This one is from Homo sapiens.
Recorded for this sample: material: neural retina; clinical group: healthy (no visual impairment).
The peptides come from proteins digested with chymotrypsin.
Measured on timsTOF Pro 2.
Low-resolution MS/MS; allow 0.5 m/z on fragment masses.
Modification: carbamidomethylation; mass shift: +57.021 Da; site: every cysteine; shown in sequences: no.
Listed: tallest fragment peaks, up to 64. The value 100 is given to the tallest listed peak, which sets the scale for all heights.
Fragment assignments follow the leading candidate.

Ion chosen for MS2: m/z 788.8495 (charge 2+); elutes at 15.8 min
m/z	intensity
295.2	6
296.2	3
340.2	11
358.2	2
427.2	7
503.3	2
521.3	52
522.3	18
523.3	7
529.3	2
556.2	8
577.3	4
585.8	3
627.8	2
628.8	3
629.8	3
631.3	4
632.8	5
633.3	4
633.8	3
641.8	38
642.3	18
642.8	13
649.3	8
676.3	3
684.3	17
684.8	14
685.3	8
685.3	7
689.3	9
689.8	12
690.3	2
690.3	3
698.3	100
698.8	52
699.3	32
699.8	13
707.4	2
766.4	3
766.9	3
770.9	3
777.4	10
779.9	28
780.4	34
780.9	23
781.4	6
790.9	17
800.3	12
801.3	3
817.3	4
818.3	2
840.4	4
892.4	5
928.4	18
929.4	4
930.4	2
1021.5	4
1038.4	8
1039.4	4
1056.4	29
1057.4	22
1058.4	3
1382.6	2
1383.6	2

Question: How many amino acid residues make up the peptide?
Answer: It has 13 residues.

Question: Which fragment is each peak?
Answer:
| m/z | ion |
|---|---|
| 295.2 | y2+ |
| 521.3 | y4+ |
| 649.3 | y5+ |
| 777.4 | y6+ |
| 892.4 | y7+ |
| 1021.5 | y8+ |
| 1382.6 | y11+ |
| 296.2 | b3+ |
| 427.2 | b4+ |
| 556.2 | b5+ |
| 685.3 | b6+ |
| 800.3 | b7+ |
| 928.4 | b8+ |
| 1056.4 | b9+ |
| 698.3 | b12++ |
| 503.3 | y4-H2O+ |
| 631.3 | y5-H2O+ |
| 1038.4 | b9-H2O+ |
| 689.3 | b12-H2O++ |
| 779.9 | p-H2O++ |
| 522.3 | y4+ isotope |
| 801.3 | b7+ isotope |
| 929.4 | b8+ isotope |
| 1057.4 | b9+ isotope |

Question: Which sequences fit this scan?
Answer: {"HGTMEEDKQPEIY": 0.99}

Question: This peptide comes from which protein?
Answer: Interphotoreceptor matrix proteoglycan 1 (IMPG1, Q17R60), residues 337 to 349.

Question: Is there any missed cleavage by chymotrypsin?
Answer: Zero missed sites.